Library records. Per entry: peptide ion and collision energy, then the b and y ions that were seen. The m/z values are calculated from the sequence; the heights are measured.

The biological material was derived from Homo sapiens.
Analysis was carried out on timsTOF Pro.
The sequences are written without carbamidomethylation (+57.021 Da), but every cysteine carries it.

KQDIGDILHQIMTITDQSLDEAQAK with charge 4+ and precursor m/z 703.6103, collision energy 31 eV
peak(495.249, 63) [y9++]
peak(546.288, 100) [y5]
peak(574.807, 59) [b10++]
peak(661.315, 57) [y6]
peak(710.352, 44) [y13++]
peak(770.404, 7) [b7]
peak(774.399, 16) [y7]
peak(861.431, 47) [y8]

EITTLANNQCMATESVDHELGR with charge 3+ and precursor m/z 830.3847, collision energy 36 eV
peak(344.182, 49) [b3]
peak(345.224, 74) [y3]
peak(363.680, 48) [y6++]
peak(413.214, 15) [y7++]
peak(445.229, 24) [b4]
peak(456.730, 98) [y8++]
peak(474.267, 35) [y4]
peak(558.313, 53) [b5]
peak(571.775, 57) [y10++]
peak(607.294, 52) [y11++]
peak(611.326, 54) [y5]
peak(629.350, 13) [b6]
peak(672.814, 29) [y12++]
peak(726.353, 66) [y6]
peak(752.830, 48) [y13++]
peak(816.859, 59) [y14++]
peak(825.421, 40) [y7]
peak(873.880, 38) [y15++]
peak(912.453, 30) [y8]
peak(930.902, 75) [y16++]
peak(966.420, 100) [y17++]
peak(1022.962, 55) [y18++]
peak(1041.496, 68) [y9]
peak(1073.486, 25) [y19++]
peak(1124.010, 65) [y20++]
peak(1142.544, 26) [y10]
peak(1213.581, 18) [y11]
peak(1344.621, 35) [y12]

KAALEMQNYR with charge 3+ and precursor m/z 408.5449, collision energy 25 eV
peak(338.182, 74) [y2]
peak(384.261, 43) [b4]
peak(452.225, 100) [y3]
peak(513.303, 29) [b5]
peak(580.284, 87) [y4]
peak(644.344, 54) [b6]
peak(711.324, 57) [y5]
peak(772.402, 31) [b7]
peak(840.367, 65) [y6]

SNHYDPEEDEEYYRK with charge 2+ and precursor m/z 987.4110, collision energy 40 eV
peak(339.141, 83) [b3]
peak(502.204, 78) [b4]
peak(617.231, 100) [b5]
peak(629.341, 19) [y4]
peak(1131.495, 36) [y8]

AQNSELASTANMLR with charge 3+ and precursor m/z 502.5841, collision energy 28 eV
peak(288.203, 43) [y2]
peak(314.146, 38) [b3]
peak(396.705, 31) [y7++]
peak(419.243, 31) [y3]
peak(530.221, 39) [b5]
peak(533.286, 100) [y4]
peak(604.324, 25) [y5]
peak(643.305, 14) [b6]
peak(705.371, 23) [y6]
peak(714.342, 21) [b7]
peak(792.403, 37) [y7]
peak(801.374, 18) [b8]
peak(863.440, 9) [y8]